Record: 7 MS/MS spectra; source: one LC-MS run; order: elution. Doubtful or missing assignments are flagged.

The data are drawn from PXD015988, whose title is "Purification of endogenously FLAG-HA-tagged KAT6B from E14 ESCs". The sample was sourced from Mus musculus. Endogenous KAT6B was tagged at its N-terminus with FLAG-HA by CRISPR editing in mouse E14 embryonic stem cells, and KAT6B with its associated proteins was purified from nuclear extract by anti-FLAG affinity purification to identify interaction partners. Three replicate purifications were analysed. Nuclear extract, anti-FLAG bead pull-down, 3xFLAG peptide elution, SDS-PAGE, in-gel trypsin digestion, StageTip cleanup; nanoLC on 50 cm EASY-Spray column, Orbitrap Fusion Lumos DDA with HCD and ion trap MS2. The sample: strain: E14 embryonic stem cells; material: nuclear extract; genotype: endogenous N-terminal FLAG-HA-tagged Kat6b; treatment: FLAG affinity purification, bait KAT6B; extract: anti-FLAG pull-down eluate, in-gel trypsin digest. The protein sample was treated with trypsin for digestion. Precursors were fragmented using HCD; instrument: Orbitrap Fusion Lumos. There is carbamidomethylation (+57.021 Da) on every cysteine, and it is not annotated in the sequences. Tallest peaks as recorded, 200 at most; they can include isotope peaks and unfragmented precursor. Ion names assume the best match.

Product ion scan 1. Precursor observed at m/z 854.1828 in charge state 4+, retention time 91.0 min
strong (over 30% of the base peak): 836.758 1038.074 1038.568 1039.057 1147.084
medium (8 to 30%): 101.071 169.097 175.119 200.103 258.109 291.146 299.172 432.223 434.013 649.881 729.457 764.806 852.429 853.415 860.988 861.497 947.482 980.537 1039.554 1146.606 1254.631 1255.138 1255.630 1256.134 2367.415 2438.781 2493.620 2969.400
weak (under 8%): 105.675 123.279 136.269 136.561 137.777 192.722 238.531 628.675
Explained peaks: [(175.119, "y1 +R"), (729.457, "y6"), (860.988, "y15++"), (1038.074, "y19++"), (1146.606, "y21++ +GC"), (299.172, "b3 +VAQ"), (980.537, "y18-H2O++"), (258.109, "int(AAD)"), (101.071, "immonium Q"), (1038.568, "y19++ isotope")]
Sequence: VAQEFGSSVSQGCPAADSQRPSTVHVLSQLLR isolated at M+2
Match probability: 0.55
Other possibilities: anything else (confidence 0.45)
Neutral mass: 3412.702 Da (M+2 peak)

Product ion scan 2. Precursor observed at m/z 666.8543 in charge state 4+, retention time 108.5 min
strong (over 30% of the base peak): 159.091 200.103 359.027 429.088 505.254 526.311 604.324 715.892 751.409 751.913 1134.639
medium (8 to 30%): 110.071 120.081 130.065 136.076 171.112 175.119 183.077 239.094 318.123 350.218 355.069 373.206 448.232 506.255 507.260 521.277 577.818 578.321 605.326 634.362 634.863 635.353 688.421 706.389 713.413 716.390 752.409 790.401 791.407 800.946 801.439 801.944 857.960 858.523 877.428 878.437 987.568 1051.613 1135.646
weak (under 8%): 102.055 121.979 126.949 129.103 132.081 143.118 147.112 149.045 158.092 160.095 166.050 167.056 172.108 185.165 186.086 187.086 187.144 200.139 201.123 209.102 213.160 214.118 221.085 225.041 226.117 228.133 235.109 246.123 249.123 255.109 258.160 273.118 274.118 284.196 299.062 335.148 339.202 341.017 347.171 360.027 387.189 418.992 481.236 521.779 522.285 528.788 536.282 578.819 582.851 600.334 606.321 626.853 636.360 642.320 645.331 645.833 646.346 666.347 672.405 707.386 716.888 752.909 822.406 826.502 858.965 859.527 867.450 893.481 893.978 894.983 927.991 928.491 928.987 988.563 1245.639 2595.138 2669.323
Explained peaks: [(175.119, "y1 +R"), (335.148, "y2 +C"), (448.232, "y3 +L"), (505.254, "y4 +G"), (604.324, "y5 +V"), (790.401, "y6 +W"), (877.428, "y7 +S"), (213.160, "b2 +VL"), (350.218, "b3 +H"), (536.282, "b5 +AD"), (635.353, "b6 +V"), (706.389, "b7 +A"), (521.277, "b10++ +PTH"), (577.818, "b11++ +I"), (634.362, "b12++ +L"), (715.892, "b13++ +Y"), (751.409, "b14++ +A"), (800.946, "b15++ +V"), (857.960, "b16++ +N"), (893.481, "b17++ +A"), (158.092, "y1-NH3"), (318.123, "y2-NH3"), (387.189, "y6-NH3++"), (927.991, "b18-H2O++"), (185.165, "a2"), (666.347, "prec++++"), (143.118, "int(VA-CO)"), (171.112, "int(VA)"), (186.086, "int(NA)"), (209.102, "int(HA)"), (214.118, "int(VN)"), (235.109, "int(YA)"), (246.123, "int(SW-CO)"), (255.109, "int(NAS-H2O)"), (273.118, "int(NAS)"), (274.118, "int(SW)"), (110.071, "immonium H"), (136.076, "immonium Y"), (159.091, "immonium W"), (160.095, "immonium W isotope"), (506.255, "y4 isotope"), (507.260, "y4 2nd isotope"), (521.779, "b10++ isotope"), (522.285, "b10++ 2nd isotope"), (578.321, "b11++ isotope"), (578.819, "b11++ 2nd isotope"), (605.326, "y5 isotope"), (634.863, "b12++ isotope"), (636.360, "b6 isotope"), (707.386, "b7 isotope"), (716.390, "b13++ isotope"), (716.888, "b13++ 2nd isotope"), (751.913, "b14++ isotope"), (752.409, "b14++ 2nd isotope"), (752.909, "b14++ 3rd isotope"), (791.407, "y6 isotope"), (878.437, "y7 isotope"), (893.978, "b17++ isotope"), (928.491, "b18-H2O++ isotope"), (928.987, "b18-H2O++ 2nd isotope")]
Sequence: VLHADVAPTHILYAVNASWVGLCR isolated at M+2
Match probability: 0.99
PTMs: only the fixed ones
Chemical formula: C121H188N34O32S
Species: Mus musculus
Neutral mass: 2663.388 Da (M+2 peak)
Order not shown by the fragments: V1-L2, A4-D5, P8-H10

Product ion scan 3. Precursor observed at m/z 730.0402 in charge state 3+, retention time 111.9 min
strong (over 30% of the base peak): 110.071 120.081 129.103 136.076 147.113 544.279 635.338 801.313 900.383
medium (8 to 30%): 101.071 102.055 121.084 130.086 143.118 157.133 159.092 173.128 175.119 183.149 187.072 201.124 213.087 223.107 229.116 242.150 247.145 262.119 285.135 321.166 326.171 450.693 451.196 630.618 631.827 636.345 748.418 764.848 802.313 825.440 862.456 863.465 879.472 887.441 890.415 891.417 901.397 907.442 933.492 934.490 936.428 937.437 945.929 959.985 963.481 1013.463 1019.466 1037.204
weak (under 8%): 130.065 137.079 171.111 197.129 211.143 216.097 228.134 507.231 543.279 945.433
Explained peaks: [(147.113, "y1 +K"), (635.338, "y5"), (748.418, "y6 +L"), (862.456, "y7 +N"), (933.492, "y8 +A"), (285.135, "b2 +HF"), (801.313, "b7"), (900.383, "b8 +V"), (450.693, "b8++"), (1013.463, "b9 +L"), (507.231, "b9++"), (129.103, "y1-H2O"), (130.086, "y1-NH3"), (183.149, "int(LP-CO)"), (201.124, "int(DL-CO)"), (211.143, "int(LP)"), (213.087, "int(PD)"), (228.134, "int(NL)"), (229.116, "int(DL)"), (242.150, "int(LQ)"), (326.171, "int(LPD)"), (101.071, "immonium Q"), (102.055, "immonium E"), (110.071, "immonium H"), (120.081, "immonium F"), (136.076, "immonium Y"), (121.084, "immonium F isotope"), (137.079, "immonium Y isotope"), (451.196, "b8++ isotope"), (636.345, "y5 isotope"), (802.313, "b7 isotope"), (863.465, "y7 isotope"), (934.490, "y8 isotope")]
Sequence: HFTEDGNVLQLANLPDLYK isolated at M+1
Match probability: 0.99
PTMs: none
Chemical formula: C99H151N25O31
Species: Mus musculus
Neutral mass: 2187.099 Da (M+1 peak)
Order not shown by the fragments: H1-F2, T3-N7, Q10-L11, P15-Y18

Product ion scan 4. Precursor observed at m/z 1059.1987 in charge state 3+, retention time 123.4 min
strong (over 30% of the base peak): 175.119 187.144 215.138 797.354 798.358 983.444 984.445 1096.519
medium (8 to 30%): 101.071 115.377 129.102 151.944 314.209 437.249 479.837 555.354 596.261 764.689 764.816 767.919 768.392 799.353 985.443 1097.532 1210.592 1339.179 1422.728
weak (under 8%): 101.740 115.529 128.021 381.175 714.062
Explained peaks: [(175.119, "y1 +R"), (437.249, "y3 +YV"), (797.354, "y6 +CAE"), (983.444, "y7 +W"), (1096.519, "y8 +L"), (215.138, "b2 +TL"), (314.209, "b3 +V"), (555.354, "b5 +QL"), (767.919, "b14++"), (187.144, "a2"), (101.071, "immonium Q"), (798.358, "y6 isotope"), (984.445, "y7 isotope"), (985.443, "y7 2nd isotope")]
Sequence: TLVQLLASSHQDQLQSSELLWCAEYVR isolated at M+1
Match probability: 0.60
Other possibilities: TLVQLLASSHQDQ(+0.98)LQSSELLWCAEYVR (confidence 0.15); TLVQLLASSHQ(+0.98)DQLQSSELLWCAEYVR (confidence 0.15)
Either deamidation, or the instrument picked a heavier isotope.
Species: Mus musculus
Neutral mass: 3174.574 Da (M+1 peak)

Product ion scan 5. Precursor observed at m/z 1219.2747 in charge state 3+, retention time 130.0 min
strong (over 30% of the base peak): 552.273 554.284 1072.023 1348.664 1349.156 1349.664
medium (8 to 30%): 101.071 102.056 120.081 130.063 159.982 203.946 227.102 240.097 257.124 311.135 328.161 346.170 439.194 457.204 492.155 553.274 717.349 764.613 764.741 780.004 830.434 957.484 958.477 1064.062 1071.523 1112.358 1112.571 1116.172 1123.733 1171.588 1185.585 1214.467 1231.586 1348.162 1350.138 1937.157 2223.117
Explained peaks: [(957.484, "y8"), (1071.523, "y18++"), (1348.162, "y23++"), (457.204, "b4"), (717.349, "b6 +LF"), (830.434, "b7 +L"), (1185.585, "b10 +EPE"), (311.135, "b3-H2O"), (439.194, "b4-H2O"), (552.273, "b5-H2O"), (102.056, "a1"), (328.161, "int(AQQ)"), (101.071, "immonium Q"), (120.081, "immonium F"), (553.274, "b5-H2O isotope"), (1072.023, "y18++ isotope"), (1348.664, "y23++ isotope"), (1349.156, "y23++ 2nd isotope"), (1349.664, "y23++ 3rd isotope")]
Sequence: EAQQLFLEPEVLDPESVELKWSEPNEEELVK isolated at M+2
Match probability: 0.60
Other possibilities: anything else (confidence 0.40)
Neutral mass: 3654.802 Da (M+2 peak)

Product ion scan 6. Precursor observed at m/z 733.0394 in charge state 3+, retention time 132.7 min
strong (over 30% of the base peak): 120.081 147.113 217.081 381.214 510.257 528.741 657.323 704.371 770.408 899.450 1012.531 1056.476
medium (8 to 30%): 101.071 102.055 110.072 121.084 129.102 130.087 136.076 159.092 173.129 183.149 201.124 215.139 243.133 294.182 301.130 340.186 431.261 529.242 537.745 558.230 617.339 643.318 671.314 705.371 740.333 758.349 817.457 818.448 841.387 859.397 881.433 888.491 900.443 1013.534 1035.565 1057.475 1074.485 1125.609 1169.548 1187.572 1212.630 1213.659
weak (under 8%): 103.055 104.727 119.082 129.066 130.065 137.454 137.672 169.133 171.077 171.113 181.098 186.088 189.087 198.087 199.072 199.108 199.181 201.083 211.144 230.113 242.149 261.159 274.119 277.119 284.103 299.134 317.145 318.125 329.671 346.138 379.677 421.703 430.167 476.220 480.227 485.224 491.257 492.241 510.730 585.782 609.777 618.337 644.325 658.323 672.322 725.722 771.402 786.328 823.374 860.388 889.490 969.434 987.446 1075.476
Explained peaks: [(147.113, "y1 +K"), (431.261, "y4 +GQV"), (617.339, "y5 +W"), (704.371, "y6 +S"), (817.457, "y7 +I"), (888.491, "y8 +A"), (1035.565, "y9 +F"), (217.081, "b2 +TD"), (318.125, "b3 +T"), (129.102, "y1-H2O"), (130.087, "y1-NH3"), (199.072, "b2-H2O"), (510.257, "b5-H2O"), (189.087, "a2"), (340.186, "int(PIE)"), (101.071, "immonium Q"), (102.055, "immonium E"), (120.081, "immonium F"), (159.092, "immonium W"), (121.084, "immonium F isotope"), (618.337, "y5 isotope"), (705.371, "y6 isotope"), (889.490, "y8 isotope")]
Sequence: TDTPIESFPTAFAISWGQVK isolated at M+2
Match probability: 0.90
PTMs: none
Chemical formula: C102H151N23O31
Species: Mus musculus
Neutral mass: 2196.096 Da (M+2 peak)
Order not shown by the fragments: T1-D2, P4-A11, G17-V19

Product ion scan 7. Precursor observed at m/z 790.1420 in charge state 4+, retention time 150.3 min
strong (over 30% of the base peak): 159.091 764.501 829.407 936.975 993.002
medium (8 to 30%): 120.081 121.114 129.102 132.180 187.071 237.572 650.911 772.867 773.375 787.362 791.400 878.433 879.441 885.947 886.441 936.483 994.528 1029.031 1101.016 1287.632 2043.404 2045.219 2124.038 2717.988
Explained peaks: [(878.433, "y8"), (772.867, "y14++"), (829.407, "y15++ +L"), (885.947, "y16++ +L"), (936.483, "y17++ +T"), (993.002, "y18++ +L"), (787.362, "b8"), (129.102, "y1-H2O"), (2124.038, "b20-H2O"), (187.071, "int(GE)"), (120.081, "immonium F"), (159.091, "immonium W"), (773.375, "y14++ isotope"), (879.441, "y8 isotope"), (886.441, "y16++ isotope")]
Sequence: EAGEETAVWQALTLLEEGLTHSPSNAQFK isolated at M+1
Match probability: 0.90
PTMs: none
Chemical formula: C139H214N36O48
Species: Mus musculus
Neutral mass: 3156.539 Da (M+1 peak)
Order not shown by the fragments: E1-V8, W9-A11, E16-H21, S22-K29